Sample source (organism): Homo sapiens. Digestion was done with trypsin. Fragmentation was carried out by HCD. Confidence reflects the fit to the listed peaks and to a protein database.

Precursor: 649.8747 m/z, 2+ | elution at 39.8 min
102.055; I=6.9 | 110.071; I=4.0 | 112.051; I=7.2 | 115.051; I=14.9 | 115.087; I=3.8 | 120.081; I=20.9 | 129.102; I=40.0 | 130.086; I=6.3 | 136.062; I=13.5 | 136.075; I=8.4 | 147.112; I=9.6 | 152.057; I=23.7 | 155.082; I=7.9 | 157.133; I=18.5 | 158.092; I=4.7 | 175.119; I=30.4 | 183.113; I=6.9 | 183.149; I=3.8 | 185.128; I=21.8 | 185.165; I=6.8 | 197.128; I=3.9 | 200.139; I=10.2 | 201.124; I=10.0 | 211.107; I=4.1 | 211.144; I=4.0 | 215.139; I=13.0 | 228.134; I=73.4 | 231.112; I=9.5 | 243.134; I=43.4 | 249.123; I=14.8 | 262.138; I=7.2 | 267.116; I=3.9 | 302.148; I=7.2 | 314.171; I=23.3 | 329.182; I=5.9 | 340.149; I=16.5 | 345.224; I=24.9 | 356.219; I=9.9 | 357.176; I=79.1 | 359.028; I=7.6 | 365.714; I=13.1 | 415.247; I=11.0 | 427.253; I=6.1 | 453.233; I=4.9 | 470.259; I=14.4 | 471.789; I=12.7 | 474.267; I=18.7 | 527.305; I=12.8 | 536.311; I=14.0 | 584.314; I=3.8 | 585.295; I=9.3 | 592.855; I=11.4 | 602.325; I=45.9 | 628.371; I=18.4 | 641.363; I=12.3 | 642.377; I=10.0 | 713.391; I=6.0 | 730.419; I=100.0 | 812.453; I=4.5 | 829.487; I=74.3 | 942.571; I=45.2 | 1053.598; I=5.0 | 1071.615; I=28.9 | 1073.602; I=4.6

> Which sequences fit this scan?
[Carbamyl]-ALELVKQEGLR (prob. 0.99)

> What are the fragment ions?
730.419,y6+
357.176,b3+
829.487,y7+
228.134,b2+
602.325,y5+
942.571,y8+
243.134,internal-LE
175.119,y1+
1071.615,y9+
345.224,y3+
474.267,y4+
115.051,b1+
470.259,b4+
536.311,y9++
365.714,y6++
215.139,internal-LE-CO
527.305,y9-H2O++
471.789,y8++
641.363,p-NH3++
592.855,y10++
415.247,y7++
200.139,a2+
356.219,internal-LEL
585.295,y5-NH3+
102.055,Imm-E
713.391,y6-NH3+
329.182,a3+
1053.598,y9-H2O+
158.092,y1-NH3+
584.314,y5-H2O+

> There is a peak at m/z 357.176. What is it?
mz=357.176; ion=b3+; description=the first 3 residues (ALE), charge 1+

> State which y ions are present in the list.
y1, y3, y4, y5, y6, y7, y8, y9 and y10.